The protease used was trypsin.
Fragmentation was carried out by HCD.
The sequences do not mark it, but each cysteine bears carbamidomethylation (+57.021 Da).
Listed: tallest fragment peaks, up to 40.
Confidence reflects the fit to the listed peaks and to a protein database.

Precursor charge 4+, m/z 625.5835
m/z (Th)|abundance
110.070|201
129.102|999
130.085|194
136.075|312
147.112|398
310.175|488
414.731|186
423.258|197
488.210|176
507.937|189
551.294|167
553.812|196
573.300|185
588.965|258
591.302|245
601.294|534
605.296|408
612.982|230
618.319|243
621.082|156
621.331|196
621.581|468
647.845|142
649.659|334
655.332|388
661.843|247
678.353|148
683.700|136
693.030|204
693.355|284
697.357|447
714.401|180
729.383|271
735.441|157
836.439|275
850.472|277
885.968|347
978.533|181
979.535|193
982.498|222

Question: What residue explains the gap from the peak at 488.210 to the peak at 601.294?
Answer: Gap of 113.084 observed, consistent with residue mass 113.084 for leucine or isoleucine (L/I).

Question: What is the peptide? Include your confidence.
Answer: RDESLKVDEHLAKQDAQILYK (confidence 0.99)

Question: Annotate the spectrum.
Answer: 110.070 (Imm-H) | 129.102 (y1-H2O) | 130.085 (y1-NH3) | 136.075 (Imm-Y) | 147.112 (y1) | 310.175 (y2) | 414.731 (b7 2+) | 423.258 (y3) | 488.210 (b4) | 507.937 (b13 3+) | 553.812 (y9 2+) | 573.300 (a5) | 588.965 (b15 3+) | 601.294 (b5) | 605.296 (b10 2+) | 621.082 (precursor-H2O 4+) | 621.331 (precursor-NH3 4+) | 621.581 (precursor-NH3 4+ 13C) | 655.332 (b17 3+) | 661.843 (b11 2+) | 693.030 (b18 3+) | 697.357 (b12 2+) | 714.401 (y12 2+) | 729.383 (b6) | 735.441 (y6) | 836.439 (y14 2+) | 850.472 (y7) | 885.968 (y15 2+) | 978.533 (y8) | 979.535 (y8 13C) | 982.498 (b17 2+)

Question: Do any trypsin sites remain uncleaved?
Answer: 3, C-terminal to R1, K6 and K13.